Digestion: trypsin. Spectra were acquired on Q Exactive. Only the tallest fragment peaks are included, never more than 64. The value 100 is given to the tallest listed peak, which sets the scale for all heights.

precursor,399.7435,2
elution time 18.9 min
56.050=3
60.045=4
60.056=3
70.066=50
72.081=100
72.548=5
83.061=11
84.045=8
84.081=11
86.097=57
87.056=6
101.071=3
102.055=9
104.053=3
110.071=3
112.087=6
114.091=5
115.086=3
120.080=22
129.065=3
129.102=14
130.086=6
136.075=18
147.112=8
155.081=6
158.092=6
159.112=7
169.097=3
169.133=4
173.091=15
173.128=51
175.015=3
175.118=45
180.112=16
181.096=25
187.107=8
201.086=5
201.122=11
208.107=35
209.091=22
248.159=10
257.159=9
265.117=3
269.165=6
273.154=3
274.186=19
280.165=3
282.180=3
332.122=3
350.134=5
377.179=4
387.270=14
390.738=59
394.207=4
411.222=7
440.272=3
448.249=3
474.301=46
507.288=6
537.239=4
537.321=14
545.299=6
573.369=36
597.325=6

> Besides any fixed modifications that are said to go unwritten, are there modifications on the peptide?
Nope.

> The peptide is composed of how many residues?
Peptide length = 7 residues.

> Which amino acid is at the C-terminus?
Arginine [R].

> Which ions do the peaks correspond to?
175.118 = y1 +R; 274.186 = y2 +V; 387.270 = y3 +I; 474.301 = y4 +S; 573.369 = y5 +V; 158.092 = y1-NH3; 257.159 = y2-NH3; 208.107 = b2-H2O; 209.091 = b2-NH3; 394.207 = b4-H2O; 507.288 = b5-H2O; 101.071 = a1; 390.738 = prec-H2O 2+; 159.112 = int VS-CO; 169.097 = int VS-H2O; 173.128 = int SI-CO; 187.107 = int VS; 201.122 = int SI; 60.045 = immonium S; 70.066 = immonium P; 72.081 = immonium V; 84.045 = immonium Q-NH3; 86.097 = immonium L/I; 112.087 = immonium R-NH3

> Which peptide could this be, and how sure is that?
1. QPVSIVR (confidence 0.99)

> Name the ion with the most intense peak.
Ion immonium V is the peak at m/z 72.081: the immonium ion of valine.

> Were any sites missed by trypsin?
The peptide contains none.